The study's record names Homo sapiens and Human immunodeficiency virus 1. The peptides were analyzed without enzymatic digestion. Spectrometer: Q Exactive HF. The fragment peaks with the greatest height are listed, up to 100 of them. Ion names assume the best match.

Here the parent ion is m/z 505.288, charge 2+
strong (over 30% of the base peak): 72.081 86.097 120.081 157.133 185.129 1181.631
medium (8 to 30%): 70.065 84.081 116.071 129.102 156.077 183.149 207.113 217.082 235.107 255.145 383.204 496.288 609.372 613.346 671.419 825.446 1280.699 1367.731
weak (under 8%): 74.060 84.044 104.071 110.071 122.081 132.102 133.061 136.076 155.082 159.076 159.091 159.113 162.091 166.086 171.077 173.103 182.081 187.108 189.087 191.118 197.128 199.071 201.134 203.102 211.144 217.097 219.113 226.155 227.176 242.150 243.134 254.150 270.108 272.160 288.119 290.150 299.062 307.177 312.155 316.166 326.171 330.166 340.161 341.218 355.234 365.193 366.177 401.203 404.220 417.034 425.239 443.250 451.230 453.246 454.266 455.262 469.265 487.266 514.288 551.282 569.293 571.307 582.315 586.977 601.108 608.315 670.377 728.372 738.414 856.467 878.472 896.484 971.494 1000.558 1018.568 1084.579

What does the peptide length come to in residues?
9 residues.

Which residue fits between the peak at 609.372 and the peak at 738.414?
A residue mass of 129.043, that of glutamate (E), matches the observed gap of 129.042.

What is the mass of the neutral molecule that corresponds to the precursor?
1008.561 Da; that is (m/z − 1.00728) times 2.

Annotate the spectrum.
72.081 immonium V | 84.044 immonium E-H2O | 86.097 immonium L/I | 110.071 immonium H | 156.077 y1 | 157.133 a2 | 159.076 int. AS | 185.129 b2 | 189.087 int. SE-CO | 199.071 int. SE-H2O | 217.082 int. SE | 227.176 int. LI | 242.150 int. IQ | 243.134 int. EL | 254.150 b3-H2O | 255.145 y2 | 270.108 int. ASE-H2O | 272.160 b3 | 288.119 int. ASE | 312.155 int. SEL-H2O | 330.166 int. SEL | 341.218 int. IQV | 355.234 int. LIQ | 365.193 y3-H2O | 366.177 y3-NH3 | 383.204 y3 | 401.203 b4 | 404.220 y7-H2O 2+ | 443.250 int. SELI | 496.288 y4 | 514.288 b5 | 609.372 y5 | 738.414 y6 | 825.446 y7 | 878.472 y8-H2O | 896.484 y8

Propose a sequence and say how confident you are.
LASELIQVH, probability 99%

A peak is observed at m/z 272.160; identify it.
That peak, m/z 272.160, is b3: the first 3 residues (LAS), charge 1+.

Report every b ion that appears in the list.
b2, b3, b4 and b5.